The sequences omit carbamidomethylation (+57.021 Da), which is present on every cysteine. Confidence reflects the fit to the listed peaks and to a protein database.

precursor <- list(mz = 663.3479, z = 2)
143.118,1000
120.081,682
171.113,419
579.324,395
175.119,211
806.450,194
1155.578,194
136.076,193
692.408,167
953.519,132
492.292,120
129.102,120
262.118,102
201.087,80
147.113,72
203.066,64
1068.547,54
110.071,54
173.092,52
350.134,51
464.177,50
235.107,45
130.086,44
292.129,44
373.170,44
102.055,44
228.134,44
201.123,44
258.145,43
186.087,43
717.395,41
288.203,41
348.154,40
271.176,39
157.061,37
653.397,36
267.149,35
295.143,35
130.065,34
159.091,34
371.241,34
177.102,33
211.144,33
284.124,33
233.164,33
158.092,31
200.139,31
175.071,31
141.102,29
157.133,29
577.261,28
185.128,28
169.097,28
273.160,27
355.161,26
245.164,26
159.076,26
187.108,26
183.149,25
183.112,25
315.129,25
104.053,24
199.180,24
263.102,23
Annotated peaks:
120.081	immonium F
143.118	a2
158.092	y1-NH3
169.097	internal VS-H2O
171.113	b2
175.071	internal SD-CO
175.119	y1
183.112	internal IS-H2O
187.108	internal VS
200.139	internal NI-CO
201.123	internal IS
203.066	internal SD
228.134	internal NI
235.107	internal DF-CO
258.145	b3
262.118	internal FN
263.102	internal DF
271.176	y2-NH3
288.203	y2
292.129	internal SGF
350.134	internal SDF
355.161	b4-H2O
373.170	b4
464.177	internal SDFN
492.292	y4
579.324	y5
692.408	y6
806.450	y7
953.519	y8
1068.547	y9
1155.578	y10
Likeliest peptide: AVSDFNISGFIR [0.99]
PTMs: none | Elemental formula: C60H92N16O18 | Calculated mass: 1324.6776 Da | Precursor mass error: +2.8 ppm | Matched intensity: 75% | Neutral mass: 1324.681 Da | Order taken from the database: A1-V2, G9-F10

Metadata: The peptides result from digestion with trypsin. Fragmentation by HCD; spectra measured on Q Exactive.